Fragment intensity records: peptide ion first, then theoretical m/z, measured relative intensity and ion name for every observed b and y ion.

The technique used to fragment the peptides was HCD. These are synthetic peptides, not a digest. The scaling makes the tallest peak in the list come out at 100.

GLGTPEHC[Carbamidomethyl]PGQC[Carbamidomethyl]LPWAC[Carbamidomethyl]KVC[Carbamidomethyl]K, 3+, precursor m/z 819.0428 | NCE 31
147.113 | 19 <y1>
171.113 | 17 <b2>
228.134 | 9 <b3>
307.143 | 17 <y2>
329.182 | 19 <b4>
406.212 | 9 <y3>
524.757 | 33 <y8++>
534.307 | 5 <y4>
694.337 | 16 <y5>
765.375 | 30 <y6>
802.381 | 5 <y13++>
852.367 | 10 <b8>
951.454 | 19 <y7>
1048.507 | 100 <y8>
1063.973 | 16 <y17++>
1134.500 | 14 <b11>
1161.591 | 7 <y9>
1321.621 | 8 <y10>
1407.614 | 7 <b13>
1603.754 | 7 <y13>

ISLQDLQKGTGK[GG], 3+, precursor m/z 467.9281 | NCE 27
201.123 | 76 <b2>
261.156 | 24 <y1>
302.674 | 4 <y5++>
318.177 | 22 <y2>
419.225 | 8 <y3>
423.246 | 4 <y7++>
442.266 | 7 <b4>
476.246 | 16 <y4>
480.759 | 10 <y8++>
544.788 | 44 <y9++>
557.293 | 14 <b5>
601.330 | 44 <y10++>
604.341 | 20 <y5>
644.846 | 100 <y11++>
670.377 | 4 <b6>
732.400 | 17 <y6>
798.436 | 4 <b7>
845.484 | 15 <y7>
960.511 | 59 <y8>
1088.569 | 9 <y9>

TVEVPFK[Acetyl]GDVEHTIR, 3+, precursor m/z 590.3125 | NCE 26
201.123 | 18 <b2>
330.166 | 14 <b3>
429.234 | 4 <b4>
548.791 | 2 <y9++>
622.325 | 3 <y10++>
670.852 | 100 <y11++>
720.386 | 14 <y12++>
754.421 | 3 <y6>
784.907 | 19 <y13++>
926.469 | 7 <y8>
1096.575 | 3 <y9>
1340.696 | 1 <y11>

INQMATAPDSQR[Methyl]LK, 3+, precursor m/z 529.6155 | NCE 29
147.113 | 3 <y1>
228.134 | 28 <b2>
260.197 | 2 <y2>
323.206 | 9 <y5++>
356.193 | 22 <b3>
429.246 | 79 <y7++>
464.764 | 40 <y8++>
487.233 | 2 <b4>
515.288 | 38 <y9++>
550.807 | 81 <y10++>
616.327 | 68 <y11++>
645.404 | 18 <y5>
680.356 | 42 <y12++>
720.867 | 5 <b13++>
737.378 | 57 <y13++>
760.431 | 9 <y6>
857.484 | 100 <y7>
928.521 | 20 <y8>
1029.569 | 20 <y9>
1100.606 | 18 <y10>
1231.646 | 6 <y11>

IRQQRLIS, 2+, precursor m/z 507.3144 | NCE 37
106.050 | 14 <y1>
219.134 | 13 <y2>
270.192 | 18 <b2>
341.709 | 100 <b5++>
398.251 | 48 <b3>
450.772 | 13 <y7++>
454.793 | 49 <b7++>
526.310 | 18 <b4>
616.378 | 17 <y5>
744.436 | 73 <y6>

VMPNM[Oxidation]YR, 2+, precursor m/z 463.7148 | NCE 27
175.119 | 1 <y1>
231.116 | 12 <b2>
338.182 | 1 <y2>
348.660 | 100 <y5++>
414.181 | 7 <y6++>
485.218 | 2 <y3>
599.261 | 8 <y4>
696.313 | 76 <y5>
827.354 | 1 <y6>